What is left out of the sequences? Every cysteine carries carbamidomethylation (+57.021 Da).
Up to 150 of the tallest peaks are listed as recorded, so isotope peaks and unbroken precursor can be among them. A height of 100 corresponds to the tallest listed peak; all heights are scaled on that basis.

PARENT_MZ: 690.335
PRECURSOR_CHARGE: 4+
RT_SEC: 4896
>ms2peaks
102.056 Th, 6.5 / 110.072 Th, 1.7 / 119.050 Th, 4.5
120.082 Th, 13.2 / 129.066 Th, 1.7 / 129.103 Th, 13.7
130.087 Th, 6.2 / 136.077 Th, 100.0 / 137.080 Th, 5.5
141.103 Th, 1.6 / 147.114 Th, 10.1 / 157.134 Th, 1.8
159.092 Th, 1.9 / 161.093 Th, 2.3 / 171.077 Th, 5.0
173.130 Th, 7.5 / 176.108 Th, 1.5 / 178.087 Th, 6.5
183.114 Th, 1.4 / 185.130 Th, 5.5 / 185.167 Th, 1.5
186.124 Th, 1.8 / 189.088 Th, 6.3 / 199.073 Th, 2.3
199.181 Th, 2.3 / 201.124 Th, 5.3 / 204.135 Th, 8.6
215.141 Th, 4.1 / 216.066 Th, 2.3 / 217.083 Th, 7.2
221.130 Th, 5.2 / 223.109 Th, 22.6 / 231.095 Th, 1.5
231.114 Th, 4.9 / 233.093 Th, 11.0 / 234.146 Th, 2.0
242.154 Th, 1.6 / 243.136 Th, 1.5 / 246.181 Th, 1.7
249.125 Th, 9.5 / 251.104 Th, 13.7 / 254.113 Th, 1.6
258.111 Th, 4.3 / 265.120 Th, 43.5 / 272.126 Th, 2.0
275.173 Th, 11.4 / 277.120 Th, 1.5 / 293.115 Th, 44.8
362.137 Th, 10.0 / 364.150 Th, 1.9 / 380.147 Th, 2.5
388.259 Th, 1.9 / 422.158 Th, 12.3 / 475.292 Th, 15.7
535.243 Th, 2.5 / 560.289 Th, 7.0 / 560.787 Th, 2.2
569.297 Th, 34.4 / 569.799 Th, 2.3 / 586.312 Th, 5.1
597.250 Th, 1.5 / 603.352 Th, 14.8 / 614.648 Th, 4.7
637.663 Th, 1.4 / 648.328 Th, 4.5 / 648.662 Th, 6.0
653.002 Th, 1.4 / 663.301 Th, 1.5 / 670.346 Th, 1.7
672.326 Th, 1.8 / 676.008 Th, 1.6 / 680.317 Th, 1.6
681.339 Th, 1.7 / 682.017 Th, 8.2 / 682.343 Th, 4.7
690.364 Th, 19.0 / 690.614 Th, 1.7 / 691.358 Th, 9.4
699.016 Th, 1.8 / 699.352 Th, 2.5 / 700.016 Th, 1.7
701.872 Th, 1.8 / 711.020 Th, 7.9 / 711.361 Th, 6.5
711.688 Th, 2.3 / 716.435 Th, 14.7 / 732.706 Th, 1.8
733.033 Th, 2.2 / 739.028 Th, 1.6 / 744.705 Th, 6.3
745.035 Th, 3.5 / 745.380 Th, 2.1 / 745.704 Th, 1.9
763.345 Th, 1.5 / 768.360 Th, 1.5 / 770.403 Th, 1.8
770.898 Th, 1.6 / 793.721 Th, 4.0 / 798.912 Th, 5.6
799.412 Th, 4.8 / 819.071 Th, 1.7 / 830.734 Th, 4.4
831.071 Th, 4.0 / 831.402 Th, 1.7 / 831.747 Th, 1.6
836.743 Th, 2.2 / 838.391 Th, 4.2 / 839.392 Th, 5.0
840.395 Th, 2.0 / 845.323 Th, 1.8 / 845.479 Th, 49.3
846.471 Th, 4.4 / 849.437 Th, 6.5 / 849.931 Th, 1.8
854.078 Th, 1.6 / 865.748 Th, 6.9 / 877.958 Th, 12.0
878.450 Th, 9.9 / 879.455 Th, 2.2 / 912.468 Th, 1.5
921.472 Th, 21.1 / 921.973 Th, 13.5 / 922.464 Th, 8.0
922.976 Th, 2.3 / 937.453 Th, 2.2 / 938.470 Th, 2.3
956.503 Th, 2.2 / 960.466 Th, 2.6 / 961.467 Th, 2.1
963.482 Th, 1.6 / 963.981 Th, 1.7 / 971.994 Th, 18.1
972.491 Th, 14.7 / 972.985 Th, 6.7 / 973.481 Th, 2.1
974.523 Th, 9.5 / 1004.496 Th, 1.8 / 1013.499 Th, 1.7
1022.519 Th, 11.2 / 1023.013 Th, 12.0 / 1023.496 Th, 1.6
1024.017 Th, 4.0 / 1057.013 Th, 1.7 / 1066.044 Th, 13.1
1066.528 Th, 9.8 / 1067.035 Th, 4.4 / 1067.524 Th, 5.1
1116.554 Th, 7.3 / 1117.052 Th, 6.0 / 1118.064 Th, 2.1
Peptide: YSEFTSTTSGTGHNQTRALRASESGI, secure, 99%
Elemental formula: C114H180N36O44; Calculated monoisotopic mass: 2757.2954 Da; Backbone bonds with an ion: 13 of 25; Protein match: Adhesion G protein-coupled receptor E5 (ADGRE5, P48960); Position in protein: 810-835; Taxon: Homo sapiens; Observed mass: 2757.311 Da; Residues whose order the peaks leave open: N14-I26
Labelled peaks:
701.872  y13^2
770.403  y14^2
798.912  y15^2
849.437  y16^2
877.958  y17^2
921.472  y18^2
614.648  y18^3
971.994  y19^2
648.328  y19^3
1022.519  y20^2
682.017  y20^3
1066.044  y21^2
711.020  y21^3
1116.554  y22^2
744.705  y22^3
793.721  y23^3
836.743  y24^3
865.748  y25^3
251.104  b2
380.147  b3
912.468  y18-H2O^2
963.482  y19-NH3^2
1013.499  y20-H2O^2
1057.013  y21-H2O^2
233.093  b2-H2O
362.137  b3-H2O
223.109  a2
157.134  int(AL-CO)
161.093  int(TS-CO)
171.077  int(TS-H2O)
185.130  int(AL)
189.088  int(TS)
199.073  int(SE-H2O)
217.083  int(SE)
221.130  int(FT-CO)
231.114  int(FT-H2O)
249.125  int(FT)
277.120  int(EF)
364.150  int(SEF)
102.056  Imm-E
110.072  Imm-H
120.082  Imm-F
136.077  Imm-Y
137.080  Imm-Y 13C
648.662  y19^3 13C
745.035  y22^3 13C
770.898  y14^2 13C
799.412  y15^2 13C
849.931  y16^2 13C
921.973  y18^2 13C
963.981  y19-NH3^2 13C
972.491  y19^2 13C
972.985  y19^2 13C2
973.481  y19^2 13C3
1023.013  y20^2 13C
1117.052  y22^2 13C

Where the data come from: The sample analysed here came from Homo sapiens. Sample conditions: material: colorectal tissue, microdissected cells (FFPE); clinical group: adenoma. MS2 fragmentation method: HCD.